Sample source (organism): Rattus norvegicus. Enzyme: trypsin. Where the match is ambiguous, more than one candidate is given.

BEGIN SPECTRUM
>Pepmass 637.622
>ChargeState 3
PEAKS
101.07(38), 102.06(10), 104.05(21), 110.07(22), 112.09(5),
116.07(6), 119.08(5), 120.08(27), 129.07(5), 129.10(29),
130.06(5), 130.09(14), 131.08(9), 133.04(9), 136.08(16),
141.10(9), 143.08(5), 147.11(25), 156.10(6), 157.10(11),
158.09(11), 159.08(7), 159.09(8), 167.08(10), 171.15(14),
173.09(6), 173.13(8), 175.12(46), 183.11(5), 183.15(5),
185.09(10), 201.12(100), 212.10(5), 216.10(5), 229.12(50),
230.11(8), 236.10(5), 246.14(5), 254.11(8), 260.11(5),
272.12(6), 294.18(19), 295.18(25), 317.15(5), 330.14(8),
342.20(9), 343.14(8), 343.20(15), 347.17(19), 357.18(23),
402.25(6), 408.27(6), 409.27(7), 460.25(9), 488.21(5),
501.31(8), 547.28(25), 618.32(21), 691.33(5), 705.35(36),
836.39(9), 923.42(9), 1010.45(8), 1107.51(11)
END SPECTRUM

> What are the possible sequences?
DIQMTQSPSSMSASLGDR
Reliability: near certain, 99%

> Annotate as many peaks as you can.
101.07 = immonium Q | 104.05 = immonium M | 112.09 = immonium R-NH3 | 131.08 = SA-CO internal | 157.10 = SP-CO internal | 158.09 = y(1)-NH3 | 159.08 = SA internal | 167.08 = SP-H2O internal | 175.12 = y(1) | 185.09 = SP internal | 201.12 = a(2) | 212.10 = TQ-H2O internal | 216.10 = QS internal | 229.12 = b(2) | 230.11 = TQ internal | 254.11 = SPS-H2O internal | 260.11 = QM internal | 272.12 = SPS internal | 317.15 = TQS internal | 330.14 = y(3)-NH3 | 347.17 = y(3) | 357.18 = b(3) | 460.25 = y(4) | 488.21 = b(4) | 547.28 = y(5) | 618.32 = y(6) | 705.35 = y(7) | 836.39 = y(8) | 923.42 = y(9) | 1010.45 = y(10) | 1107.51 = y(11)